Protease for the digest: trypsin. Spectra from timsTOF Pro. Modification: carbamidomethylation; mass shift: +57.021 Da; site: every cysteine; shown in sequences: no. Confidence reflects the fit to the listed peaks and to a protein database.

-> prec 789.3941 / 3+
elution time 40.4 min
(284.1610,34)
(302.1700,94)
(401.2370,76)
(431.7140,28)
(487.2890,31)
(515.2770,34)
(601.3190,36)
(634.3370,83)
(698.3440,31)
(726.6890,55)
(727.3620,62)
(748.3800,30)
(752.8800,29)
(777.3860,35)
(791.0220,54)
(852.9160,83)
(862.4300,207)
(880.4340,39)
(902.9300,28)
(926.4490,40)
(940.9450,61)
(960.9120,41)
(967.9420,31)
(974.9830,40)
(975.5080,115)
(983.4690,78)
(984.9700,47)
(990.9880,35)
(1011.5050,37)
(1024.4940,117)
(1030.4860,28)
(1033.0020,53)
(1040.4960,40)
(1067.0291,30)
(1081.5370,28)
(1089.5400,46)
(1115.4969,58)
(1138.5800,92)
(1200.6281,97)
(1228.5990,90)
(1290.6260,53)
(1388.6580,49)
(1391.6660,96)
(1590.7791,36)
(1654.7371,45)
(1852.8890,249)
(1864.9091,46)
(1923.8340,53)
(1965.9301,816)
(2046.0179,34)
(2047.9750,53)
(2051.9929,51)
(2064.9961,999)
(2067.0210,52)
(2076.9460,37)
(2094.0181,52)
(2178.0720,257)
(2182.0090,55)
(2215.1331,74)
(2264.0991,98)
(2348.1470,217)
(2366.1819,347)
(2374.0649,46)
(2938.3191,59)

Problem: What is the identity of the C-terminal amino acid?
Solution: Lysine, written K.

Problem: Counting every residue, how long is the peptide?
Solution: The peptide has 21 residues.

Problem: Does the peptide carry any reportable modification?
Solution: No.

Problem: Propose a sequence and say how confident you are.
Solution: TSIVNFDNHSLYLNNATDLSK (0.99)

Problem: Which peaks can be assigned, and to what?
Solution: y18 = 2064.9961 | y17 = 1965.9301 | y19 = 2178.0720 | y8 = 862.4300 | y18-NH3^2 = 1024.4940 | y9 = 975.5080 | b12 = 1391.6660 | b3 = 302.1700 | y10 = 1138.5800 | b11 = 1228.5990 | y15^2 = 852.9160 | y6 = 634.3370 | y17^2 = 983.4690 | b4 = 401.2370 | b10 = 1115.4969 | y18^2 = 1033.0020 | y18-NH3 = 2047.9750 | y19^2 = 1089.5400 | y16^2 = 926.4490 | b7 = 777.3860 | b5 = 515.2770 | b3-H2O = 284.1610 | a5 = 487.2890 | y7 = 748.3800 | b19^2 = 1067.0291 | b13^2 = 752.8800 | y8^2 = 431.7140

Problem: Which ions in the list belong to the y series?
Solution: y6, y7, y8, y9, y10, y15, y16, y17, y18 and y19.